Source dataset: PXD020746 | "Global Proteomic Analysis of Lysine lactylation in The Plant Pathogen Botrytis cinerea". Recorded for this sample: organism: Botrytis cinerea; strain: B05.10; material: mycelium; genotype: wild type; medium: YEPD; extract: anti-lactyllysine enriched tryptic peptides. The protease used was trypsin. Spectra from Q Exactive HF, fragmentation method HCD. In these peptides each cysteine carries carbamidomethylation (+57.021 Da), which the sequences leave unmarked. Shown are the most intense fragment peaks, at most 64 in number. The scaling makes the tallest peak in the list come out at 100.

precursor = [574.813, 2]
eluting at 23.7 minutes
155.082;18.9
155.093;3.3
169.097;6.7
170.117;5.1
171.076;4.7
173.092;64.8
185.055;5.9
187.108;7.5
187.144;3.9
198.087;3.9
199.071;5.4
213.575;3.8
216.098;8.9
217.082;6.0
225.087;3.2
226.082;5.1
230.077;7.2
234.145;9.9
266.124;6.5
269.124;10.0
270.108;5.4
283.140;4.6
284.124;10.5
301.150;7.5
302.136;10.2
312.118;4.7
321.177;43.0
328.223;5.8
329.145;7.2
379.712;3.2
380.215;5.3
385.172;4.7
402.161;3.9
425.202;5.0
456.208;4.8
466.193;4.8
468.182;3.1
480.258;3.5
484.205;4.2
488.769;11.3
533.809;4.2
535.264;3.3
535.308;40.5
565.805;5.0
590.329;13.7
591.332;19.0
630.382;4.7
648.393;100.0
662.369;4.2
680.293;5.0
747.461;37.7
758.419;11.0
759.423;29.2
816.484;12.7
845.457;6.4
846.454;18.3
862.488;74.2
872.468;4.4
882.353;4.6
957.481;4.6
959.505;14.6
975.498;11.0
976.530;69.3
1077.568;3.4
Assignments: 155.082: b2-H2O | 173.092: b2 | 198.087: int. TN-H2O | 216.098: int. TN | 230.077: int. ND | 234.145: y2 | 269.124: b3-H2O | 270.108: b3-NH3 | 321.177: y3 | 328.223: int. LK[hydroxyisobutyryl] | 329.145: int. NDV | 402.161: b4 | 480.258: y8-NH3 2+ | 484.205: b5-NH3 | 488.769: y8 2+ | 535.308: y4 | 565.805: p-H2O 2+ | 630.382: y5-H2O | 648.393: y5 | 747.461: y6 | 845.457: y7-NH3 | 862.488: y7 | 959.505: y8-NH3 | 976.530: y8
Best match: ATNDVLK[hydroxyisobutyryl]SSK [probable]
Theoretical neutral mass: 1147.6085 Da | Matched intensity: 66% | Bonds covered: 7 of 9 | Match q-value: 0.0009